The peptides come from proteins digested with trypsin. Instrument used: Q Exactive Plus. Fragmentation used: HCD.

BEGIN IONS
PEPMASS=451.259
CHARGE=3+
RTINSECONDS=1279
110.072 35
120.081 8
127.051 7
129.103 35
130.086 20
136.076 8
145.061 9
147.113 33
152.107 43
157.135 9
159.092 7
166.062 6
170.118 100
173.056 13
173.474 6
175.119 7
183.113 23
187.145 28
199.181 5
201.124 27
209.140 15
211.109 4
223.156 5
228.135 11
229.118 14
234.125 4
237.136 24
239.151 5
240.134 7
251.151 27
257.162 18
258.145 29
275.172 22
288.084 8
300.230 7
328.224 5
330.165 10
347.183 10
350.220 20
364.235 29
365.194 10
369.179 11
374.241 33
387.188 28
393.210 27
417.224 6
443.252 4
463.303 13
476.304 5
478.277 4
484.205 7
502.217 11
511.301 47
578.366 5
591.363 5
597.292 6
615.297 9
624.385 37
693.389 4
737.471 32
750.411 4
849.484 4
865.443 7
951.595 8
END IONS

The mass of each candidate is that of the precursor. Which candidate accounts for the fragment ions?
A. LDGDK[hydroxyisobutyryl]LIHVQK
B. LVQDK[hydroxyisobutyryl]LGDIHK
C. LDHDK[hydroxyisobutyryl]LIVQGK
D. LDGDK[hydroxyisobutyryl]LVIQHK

LDGDK[hydroxyisobutyryl]LIHVQK, choice A.

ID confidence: 0.90
Assigned peaks: y4+ (511.301); y5+ (624.385); imm H (110.072); y1-H2O+ (129.103); y1+ (147.113); y3+ (374.241); y6+ (737.471); a3+ (258.145); internal LIH (364.235); internal GDK[hydroxyisobutyryl] (387.188); a2+ (201.124); y2+ (275.172); internal IHV (350.220); y1-NH3+ (130.086); y2-H2O+ (257.162); b2+ (229.118); internal LIHV (463.303); internal DGDK[hydroxyisobutyryl] (502.217); internal HVQ (365.194); b5+ (615.297); y7+ (951.595); internal DGD (288.084); b5-H2O+ (597.292); y7++ (476.304); internal K[hydroxyisobutyryl]LIH (578.366); internal DK[hydroxyisobutyryl]L (443.252); b2-H2O+ (211.109); internal IHVQ (478.277)